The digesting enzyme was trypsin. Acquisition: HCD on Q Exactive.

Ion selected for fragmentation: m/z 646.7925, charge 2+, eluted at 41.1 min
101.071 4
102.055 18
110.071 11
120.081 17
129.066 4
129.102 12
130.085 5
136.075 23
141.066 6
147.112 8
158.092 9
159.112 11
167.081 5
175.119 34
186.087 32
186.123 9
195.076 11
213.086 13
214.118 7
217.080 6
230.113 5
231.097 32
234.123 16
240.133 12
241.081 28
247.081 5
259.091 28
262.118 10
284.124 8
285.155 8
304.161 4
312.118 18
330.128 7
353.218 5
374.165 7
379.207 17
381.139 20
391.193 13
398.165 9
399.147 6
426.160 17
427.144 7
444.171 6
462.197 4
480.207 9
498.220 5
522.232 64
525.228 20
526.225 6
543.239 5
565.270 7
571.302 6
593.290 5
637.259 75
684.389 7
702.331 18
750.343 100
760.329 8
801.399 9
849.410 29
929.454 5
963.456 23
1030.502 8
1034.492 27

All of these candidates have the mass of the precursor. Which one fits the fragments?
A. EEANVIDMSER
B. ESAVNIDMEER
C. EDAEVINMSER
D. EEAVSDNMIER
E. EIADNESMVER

Result: A, EEANVIDMSER.

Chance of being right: 0.99
Ions assigned: {"a1+": 102.055, "y1-NH3+": 158.092, "y1+": 175.119, "AN internal": 186.087, "NV-CO internal": 186.123, "NV internal": 214.118, "SE internal": 217.080, "a2+": 231.097, "b2-H2O+": 241.081, "b2+": 259.091, "ANV internal": 285.155, "y2+": 304.161, "b3-H2O+": 312.118, "b3+": 330.128, "y3-NH3+": 374.165, "y3+": 391.193, "b4-H2O+": 426.160, "b4-NH3+": 427.144, "b4+": 444.171, "y4+": 522.232, "b5-H2O+": 525.228, "b5+": 543.239, "y5+": 637.259, "y6+": 750.343, "y7+": 849.410, "y8+": 963.456, "y9+": 1034.492}